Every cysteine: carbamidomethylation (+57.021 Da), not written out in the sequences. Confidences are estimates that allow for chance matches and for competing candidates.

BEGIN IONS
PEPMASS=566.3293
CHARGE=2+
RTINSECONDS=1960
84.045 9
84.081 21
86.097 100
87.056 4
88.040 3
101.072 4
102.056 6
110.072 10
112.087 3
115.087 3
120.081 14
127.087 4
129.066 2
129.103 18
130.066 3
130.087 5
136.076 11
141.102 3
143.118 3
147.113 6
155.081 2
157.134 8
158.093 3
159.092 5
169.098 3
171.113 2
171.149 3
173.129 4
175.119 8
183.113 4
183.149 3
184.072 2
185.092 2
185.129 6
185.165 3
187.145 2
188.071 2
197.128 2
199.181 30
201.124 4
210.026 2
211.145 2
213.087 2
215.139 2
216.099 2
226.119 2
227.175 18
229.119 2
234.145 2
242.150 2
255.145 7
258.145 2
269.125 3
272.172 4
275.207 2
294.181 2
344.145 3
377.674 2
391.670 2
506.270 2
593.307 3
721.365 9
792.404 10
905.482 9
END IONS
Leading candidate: LIIAGASAYPR, 99%
Mods: none
Chemical formula: C52H86N14O14
Error: -0.7 ppm
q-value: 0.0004
Order taken from the database: G5-A6, A8-Y9
Interpreted peaks:
86.10,Imm-L/I
199.18,a(2)
227.18,b(2)
136.08,Imm-Y
792.40,y(8)
905.48,y(9)
721.37,y(7)
157.13,internal IA-28
175.12,y(1)
255.15,y(2)-17
185.13,internal IA
101.07,internal AG-28
272.17,y(2)
112.09,Imm-R-17
158.09,y(1)-17
593.31,y(5)
129.07,internal AG
216.10,internal GAS
242.15,internal IAG
506.27,y(4)

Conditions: Digested with trypsin. Note that fragmentation was by HCD.